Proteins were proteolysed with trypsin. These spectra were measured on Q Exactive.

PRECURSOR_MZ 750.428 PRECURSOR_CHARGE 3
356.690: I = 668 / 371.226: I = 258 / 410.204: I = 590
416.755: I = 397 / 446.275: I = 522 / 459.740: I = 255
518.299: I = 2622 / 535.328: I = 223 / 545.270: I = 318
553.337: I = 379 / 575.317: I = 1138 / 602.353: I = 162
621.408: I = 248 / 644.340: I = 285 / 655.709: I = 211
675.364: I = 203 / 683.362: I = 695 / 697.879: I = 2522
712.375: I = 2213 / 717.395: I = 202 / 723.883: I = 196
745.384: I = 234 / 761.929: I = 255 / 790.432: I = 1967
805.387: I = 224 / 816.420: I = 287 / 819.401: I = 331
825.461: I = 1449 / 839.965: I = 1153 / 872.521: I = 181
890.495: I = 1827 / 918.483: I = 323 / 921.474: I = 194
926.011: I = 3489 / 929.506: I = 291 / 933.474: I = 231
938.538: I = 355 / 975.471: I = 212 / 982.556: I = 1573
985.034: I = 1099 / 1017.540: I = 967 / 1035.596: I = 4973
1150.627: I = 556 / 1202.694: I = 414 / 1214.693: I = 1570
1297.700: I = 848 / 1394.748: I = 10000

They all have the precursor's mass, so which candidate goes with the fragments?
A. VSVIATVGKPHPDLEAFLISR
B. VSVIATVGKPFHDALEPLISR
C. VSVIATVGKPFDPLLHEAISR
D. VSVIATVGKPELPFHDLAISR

C, peptide VSVIATVGKPFDPLLHEAISR. Looking at matched b and y ions, we get 9 for A, 10 for B, 19 for C and 10 for D.

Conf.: 0.99
Annotation: {"446.275": "y4", "575.317": "y5", "712.375": "y6", "356.690": "y6^2+", "825.461": "y7", "938.538": "y8", "1035.596": "y9", "518.299": "y9^2+", "1150.627": "y10", "1297.700": "y11", "1394.748": "y12", "697.879": "y12^2+", "761.929": "y13^2+", "790.432": "y14^2+", "839.965": "y15^2+", "890.495": "y16^2+", "926.011": "y17^2+", "982.556": "y18^2+", "1214.693": "b12", "553.337": "b6-H2O", "929.506": "b18-NH3^2+"}